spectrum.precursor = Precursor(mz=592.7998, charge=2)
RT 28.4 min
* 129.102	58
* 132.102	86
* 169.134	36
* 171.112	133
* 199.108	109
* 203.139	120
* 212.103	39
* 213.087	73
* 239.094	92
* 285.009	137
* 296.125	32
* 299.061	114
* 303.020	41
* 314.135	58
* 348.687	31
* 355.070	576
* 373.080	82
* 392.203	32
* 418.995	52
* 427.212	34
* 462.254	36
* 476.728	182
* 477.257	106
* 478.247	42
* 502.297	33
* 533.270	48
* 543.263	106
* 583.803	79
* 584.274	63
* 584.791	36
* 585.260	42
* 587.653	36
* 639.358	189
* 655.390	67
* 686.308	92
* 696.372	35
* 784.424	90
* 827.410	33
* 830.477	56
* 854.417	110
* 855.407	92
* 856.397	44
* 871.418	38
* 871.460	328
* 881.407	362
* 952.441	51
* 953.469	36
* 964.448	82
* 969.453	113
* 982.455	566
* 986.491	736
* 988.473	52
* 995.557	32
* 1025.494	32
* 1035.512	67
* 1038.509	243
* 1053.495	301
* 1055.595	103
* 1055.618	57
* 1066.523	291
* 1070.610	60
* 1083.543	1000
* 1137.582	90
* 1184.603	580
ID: TPDSERPAQAL
Certainty: confident
Elemental formula: C49H81N15O19 | Monoisotopic mass: 1183.5833 Da | Share of listed intensity explained: 51% | Protein's organism: Homo sapiens | Measured neutral mass: 1183.585 Da
Assigned peaks:
- 132.102: y1
- 171.112: a2
- 199.108: b2
- 203.139: y2
- 213.087: int PD
- 296.125: b3-H2O
- 314.135: b3
- 533.270: y10-H2O^2
- 583.803: precursor-H2O^2
- 585.260: int PDSER
- 655.390: y6
- 686.308: b6
- 784.424: y7
- 871.460: y8
- 964.448: b9-H2O
- 969.453: y9-NH3
- 982.455: b9
- 986.491: y9
- 1025.494: a10
- 1053.495: b10
- 1066.523: y10-NH3
- 1083.543: y10

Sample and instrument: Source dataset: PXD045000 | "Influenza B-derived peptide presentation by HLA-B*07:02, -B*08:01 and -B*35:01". The sample was sourced from Homo sapiens. Conditions of this sample: strain: C1R.B*07:02; material: B-lymphoblastoid cells; genotype: transfected with HLA-B*07:02; treatment: uninfected; extract: HLA class I peptides immunopurified with W6/32 antibody; fraction: pool 8. Measurement was carried out with no protease digestion. MS used: Q Exactive.